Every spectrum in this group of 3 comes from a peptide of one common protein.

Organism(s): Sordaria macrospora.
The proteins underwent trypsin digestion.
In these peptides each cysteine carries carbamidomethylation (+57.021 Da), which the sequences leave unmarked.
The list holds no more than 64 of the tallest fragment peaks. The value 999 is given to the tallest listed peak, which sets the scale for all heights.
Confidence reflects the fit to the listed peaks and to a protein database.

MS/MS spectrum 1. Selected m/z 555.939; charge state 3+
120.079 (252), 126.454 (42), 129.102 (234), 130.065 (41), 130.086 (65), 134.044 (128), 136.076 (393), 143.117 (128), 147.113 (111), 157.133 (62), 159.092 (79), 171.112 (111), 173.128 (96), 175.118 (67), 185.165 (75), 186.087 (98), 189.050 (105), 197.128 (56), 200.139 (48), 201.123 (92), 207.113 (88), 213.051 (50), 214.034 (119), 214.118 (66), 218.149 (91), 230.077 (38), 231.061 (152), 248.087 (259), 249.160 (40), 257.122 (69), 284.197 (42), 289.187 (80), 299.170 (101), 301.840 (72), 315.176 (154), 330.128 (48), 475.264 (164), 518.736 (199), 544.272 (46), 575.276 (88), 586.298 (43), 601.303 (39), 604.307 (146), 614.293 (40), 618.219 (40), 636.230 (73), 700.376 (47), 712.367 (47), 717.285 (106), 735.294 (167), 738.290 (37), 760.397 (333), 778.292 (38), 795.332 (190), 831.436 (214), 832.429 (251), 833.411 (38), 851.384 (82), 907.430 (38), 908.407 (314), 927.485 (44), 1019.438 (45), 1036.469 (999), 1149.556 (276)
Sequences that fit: {"NAIEHDDIQIVAVND": "firm"}
Explained peaks: 134.044 is y(1), 186.087 is b(2), 230.077 is y(2)-H2O, 231.061 is y(2)-NH3, 248.087 is y(2), 284.197 is int. IVA, 299.170 is b(3), 330.128 is y(3)-NH3, 518.736 is b(9)++, 575.276 is b(10)++, 778.292 is b(7)-NH3, 795.332 is b(7), 833.411 is prec++, 908.407 is b(8), 1019.438 is b(9)-NH3, 1036.469 is b(9), 1149.556 is b(10)

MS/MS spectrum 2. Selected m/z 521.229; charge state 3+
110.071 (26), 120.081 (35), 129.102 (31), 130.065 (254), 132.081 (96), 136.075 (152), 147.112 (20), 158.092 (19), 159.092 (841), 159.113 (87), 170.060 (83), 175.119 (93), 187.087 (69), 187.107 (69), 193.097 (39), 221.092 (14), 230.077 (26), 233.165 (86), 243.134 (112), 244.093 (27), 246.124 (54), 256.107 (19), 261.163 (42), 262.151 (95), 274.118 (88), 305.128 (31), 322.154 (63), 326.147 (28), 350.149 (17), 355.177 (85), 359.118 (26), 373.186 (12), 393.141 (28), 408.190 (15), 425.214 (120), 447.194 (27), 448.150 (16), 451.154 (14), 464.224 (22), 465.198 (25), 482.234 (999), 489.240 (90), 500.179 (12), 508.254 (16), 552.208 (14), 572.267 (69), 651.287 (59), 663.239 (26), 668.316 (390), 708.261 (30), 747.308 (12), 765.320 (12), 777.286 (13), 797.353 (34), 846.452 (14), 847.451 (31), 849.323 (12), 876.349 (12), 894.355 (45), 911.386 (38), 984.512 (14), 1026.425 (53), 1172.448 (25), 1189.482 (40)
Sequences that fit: {"VSWYDNEWGYSR": "firm"}
Explained peaks: 136.075 is Y immonium, 158.092 is y(1)-NH3, 159.092 is W immonium, 159.113 is a(2), 175.119 is y(1), 187.107 is b(2), 193.097 is int. GY-CO, 221.092 is int. GY, 230.077 is int. DN, 244.093 is int. NE, 246.124 is int. SW-CO, 256.107 is int. SW-H2O, 262.151 is y(2), 274.118 is int. SW, 322.154 is int. WY-CO, 326.147 is y(5)-NH3++, 350.149 is int. WY, 355.177 is b(3)-H2O, 359.118 is int. DNE, 373.186 is b(3), 393.141 is int. YDN, 408.190 is y(3)-NH3, 425.214 is y(3), 447.194 is y(7)-H2O++, 464.224 is y(4)-H2O, 482.234 is y(4), 552.208 is int. SWYD, 651.287 is b(5), 668.316 is y(5), 747.308 is b(6)-H2O, 765.320 is b(6), 797.353 is y(6), 876.349 is b(7)-H2O, 894.355 is b(7), 911.386 is y(7), 1026.425 is y(8), 1172.448 is y(9)-NH3, 1189.482 is y(9)

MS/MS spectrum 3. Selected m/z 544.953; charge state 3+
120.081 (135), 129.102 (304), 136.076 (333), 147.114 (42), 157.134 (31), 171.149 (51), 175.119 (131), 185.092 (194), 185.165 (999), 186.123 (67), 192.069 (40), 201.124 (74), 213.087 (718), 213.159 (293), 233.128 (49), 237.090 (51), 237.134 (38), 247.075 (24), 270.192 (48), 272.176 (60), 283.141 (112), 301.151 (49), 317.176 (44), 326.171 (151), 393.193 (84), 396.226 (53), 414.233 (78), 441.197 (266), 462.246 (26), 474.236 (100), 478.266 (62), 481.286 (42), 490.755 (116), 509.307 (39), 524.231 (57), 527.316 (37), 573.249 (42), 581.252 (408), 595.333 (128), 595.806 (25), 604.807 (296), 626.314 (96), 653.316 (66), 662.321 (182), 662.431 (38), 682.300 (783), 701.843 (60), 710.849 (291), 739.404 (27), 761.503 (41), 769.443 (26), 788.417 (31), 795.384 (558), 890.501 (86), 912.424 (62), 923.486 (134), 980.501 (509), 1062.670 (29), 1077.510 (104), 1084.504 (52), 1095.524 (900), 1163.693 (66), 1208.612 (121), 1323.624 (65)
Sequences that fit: {"VIPDLN[+0.9840]GKLTGMSMR": "firm"}
Explained peaks: 175.119 is y(1), 185.092 is int. PD-CO, 185.165 is a(2), 186.123 is int. GK, 213.087 is int. PD, 213.159 is b(2), 301.151 is int. N[+0.9840]GK, 326.171 is int. IPD, 393.193 is y(3), 414.233 is int. LN[+0.9840]GK, 441.197 is int. PDLN[+0.9840], 462.246 is y(8)++, 474.236 is y(13)+++, 490.755 is y(9)++, 524.231 is y(4), 581.252 is y(5), 595.806 is y(11)-H2O++, 604.807 is y(11)++, 626.314 is int. PDLN[+0.9840]GK, 653.316 is y(12)-H2O++, 662.321 is y(12)++, 682.300 is y(6), 701.843 is y(13)-H2O++, 710.849 is y(13)++, 795.384 is y(7), 923.486 is y(8), 980.501 is y(9), 1077.510 is y(10)-H2O, 1095.524 is y(10), 1208.612 is y(11)

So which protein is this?
Glyceraldehyde-3-phosphate dehydrogenase (GPD, Q8WZN0).

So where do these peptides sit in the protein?
NAIEHDDIQIVAVND (20-34), VIPDLNGKLTGMSMR (219-233), VSWYDNEWGYSR (310-321).

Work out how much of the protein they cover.
Sequence coverage is 12% (42 of 338 residues).